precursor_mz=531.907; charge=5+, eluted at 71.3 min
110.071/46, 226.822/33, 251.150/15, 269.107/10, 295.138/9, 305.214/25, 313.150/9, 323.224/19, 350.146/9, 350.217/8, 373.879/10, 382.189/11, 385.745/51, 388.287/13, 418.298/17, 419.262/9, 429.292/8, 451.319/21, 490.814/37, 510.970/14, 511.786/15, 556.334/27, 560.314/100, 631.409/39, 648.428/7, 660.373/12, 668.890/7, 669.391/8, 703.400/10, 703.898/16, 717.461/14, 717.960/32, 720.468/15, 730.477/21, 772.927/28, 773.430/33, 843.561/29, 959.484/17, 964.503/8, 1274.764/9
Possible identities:
* (+304.21)-LNVVLHMPQSIPHDYRK(+304.21) (0.99)
Monoisotopic mass: 2654.4976 Da | Matched intensity: 76% | Bond coverage: 11 of 16 | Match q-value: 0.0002 | From protein: Putative stress-induced protein OsmC (Bd0298, Q6MR03) | Organism: Bdellovibrio bacteriovorus | Observed mass: 2654.499 Da
Labelled peaks:
110.071/46 (immonium H), 226.822/33 (unknown), 251.150/15 (int LH), 269.107/10 (int HM), 295.138/9 (int PQS-H2O), 305.214/25 (whole tag), 313.150/9 (int PQS), 323.224/19 (unknown), 350.146/9 (int PHD), 350.217/8 (int VLH), 373.879/10 (y6+++), 382.189/11 (int LHM), 385.745/51 (y3++), 388.287/13 (unknown), 418.298/17 (b1), 419.262/9 (unknown), 429.292/8 (unknown), 451.319/21 (y1), 490.814/37 (b6++), 510.970/14 (unknown), 511.786/15 (y5++), 556.334/27 (b7++), 560.314/100 (y6++), 631.409/39 (b3), 648.428/7 (unknown), 660.373/12 (y8++), 668.890/7 (b9++), 669.391/8 (b9++ 13C), 703.400/10 (b10-H2O++), 703.898/16 (b10-NH3++), 717.461/14 (unknown), 717.960/32 (unknown), 720.468/15 (unknown), 730.477/21 (b4), 772.927/28 (y10++), 773.430/33 (y10++ 13C), 843.561/29 (b5), 959.484/17 (unknown), 964.503/8 (unknown), 1274.764/9 (unknown)

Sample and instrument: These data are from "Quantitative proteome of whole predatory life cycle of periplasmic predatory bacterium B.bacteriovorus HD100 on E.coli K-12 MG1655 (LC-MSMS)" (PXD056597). The sample material stems from Bdellovibrio bacteriovorus HD100. Conditions of this sample: strain: HD100 and K-12 MG1655; material: cell pellet; genotype: wild type; medium: Ca/HEPES buffer. Protease for the digest: trypsin. The data come from Orbitrap Fusion Lumos.